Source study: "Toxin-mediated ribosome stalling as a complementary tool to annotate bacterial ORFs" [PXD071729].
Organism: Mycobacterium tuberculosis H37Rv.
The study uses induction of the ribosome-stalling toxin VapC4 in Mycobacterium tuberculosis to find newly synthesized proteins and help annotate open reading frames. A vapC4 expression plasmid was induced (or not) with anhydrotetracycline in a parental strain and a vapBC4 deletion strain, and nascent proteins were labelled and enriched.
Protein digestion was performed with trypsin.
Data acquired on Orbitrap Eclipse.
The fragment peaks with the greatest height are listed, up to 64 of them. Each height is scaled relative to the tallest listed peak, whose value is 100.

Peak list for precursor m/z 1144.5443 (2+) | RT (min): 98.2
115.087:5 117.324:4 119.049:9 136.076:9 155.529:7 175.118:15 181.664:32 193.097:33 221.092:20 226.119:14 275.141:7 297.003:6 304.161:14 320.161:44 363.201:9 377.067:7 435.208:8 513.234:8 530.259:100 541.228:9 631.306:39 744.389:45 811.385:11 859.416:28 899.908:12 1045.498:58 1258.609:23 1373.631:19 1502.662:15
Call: GYVLGPQAEDNVWDLTPEER
Confidence in the match: confident
Modified residues: none; Theoretical neutral mass: 2287.0757 Da; Protein: Glutamine synthetase (glnA2, P9WN37); Residues: 364-383; Observed mass: 2287.074 Da; Order not fixed by the main ion series: G1-Y2, L4-G5, P6-A8, N11-V12, P17-E18
Explained peaks: y4+ = 530.259 | y8+ = 1045.498 | y6+ = 744.389 | b3+ = 320.161 | y5+ = 631.306 | a2+ = 193.097 | y7+ = 859.416 | y10+ = 1258.609 | b2+ = 221.092 | y11+ = 1373.631 | y1+ = 175.118 | y12+ = 1502.662 | y2+ = 304.161 | PQ internal = 226.119 | y15++ = 899.908 | imm. Y = 136.076 | PQAED internal = 541.228 | y4-NH3+ = 513.234